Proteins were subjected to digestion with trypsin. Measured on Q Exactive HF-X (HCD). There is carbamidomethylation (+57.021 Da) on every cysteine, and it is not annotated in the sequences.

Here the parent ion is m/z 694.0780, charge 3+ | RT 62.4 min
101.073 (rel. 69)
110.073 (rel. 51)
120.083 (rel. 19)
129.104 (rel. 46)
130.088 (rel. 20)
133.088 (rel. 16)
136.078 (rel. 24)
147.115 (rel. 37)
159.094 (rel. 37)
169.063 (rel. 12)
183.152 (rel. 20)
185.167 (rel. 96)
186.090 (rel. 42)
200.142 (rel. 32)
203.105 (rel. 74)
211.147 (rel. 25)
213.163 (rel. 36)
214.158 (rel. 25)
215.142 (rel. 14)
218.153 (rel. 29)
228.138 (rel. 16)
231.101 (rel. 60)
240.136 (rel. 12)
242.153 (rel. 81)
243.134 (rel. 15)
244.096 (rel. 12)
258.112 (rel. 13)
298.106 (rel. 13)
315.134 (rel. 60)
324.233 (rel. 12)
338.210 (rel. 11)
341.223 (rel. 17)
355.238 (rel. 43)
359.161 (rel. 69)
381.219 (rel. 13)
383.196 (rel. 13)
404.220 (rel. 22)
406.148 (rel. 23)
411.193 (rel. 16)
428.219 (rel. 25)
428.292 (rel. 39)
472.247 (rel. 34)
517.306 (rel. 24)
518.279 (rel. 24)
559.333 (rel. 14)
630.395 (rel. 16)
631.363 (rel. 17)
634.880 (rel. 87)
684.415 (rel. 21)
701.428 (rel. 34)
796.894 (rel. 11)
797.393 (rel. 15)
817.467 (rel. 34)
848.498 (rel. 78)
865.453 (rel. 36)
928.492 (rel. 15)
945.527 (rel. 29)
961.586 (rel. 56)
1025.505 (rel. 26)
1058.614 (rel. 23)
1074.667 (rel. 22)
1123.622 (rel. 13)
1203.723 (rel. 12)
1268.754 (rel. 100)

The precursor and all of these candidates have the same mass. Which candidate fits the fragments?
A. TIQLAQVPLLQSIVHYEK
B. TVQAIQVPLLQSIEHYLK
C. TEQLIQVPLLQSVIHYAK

Option C.

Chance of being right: 99%
Assignments: imm(Q) (101.073); imm(H) (110.073); y1-H2O (129.104); y1-NH3 (130.088); imm(Y) (136.078); y1 (147.115); y2-H2O (200.142); a2 (203.105); y2 (218.153); b2 (231.101); PLL internal (324.233); IQV internal (341.223); QLI internal (355.238); b3 (359.161); y3 (381.219); b4 (472.247); y4 (518.279); y5 (631.363); y11^2+ (634.880); y12^2+ (684.415); y7 (817.467); y8 (945.527); y9 (1058.614); y11 (1268.754)
Probably co-isolated: ANELLFALLQEK/2 at m/z 694.90, with b2 (186.090); b3 (315.134); y3 (404.220); b4 (428.219); y4 (517.306); y5 (630.395); y6 (701.428); y7 (848.498); y8 (961.586); y9 (1074.667); y10 (1203.723)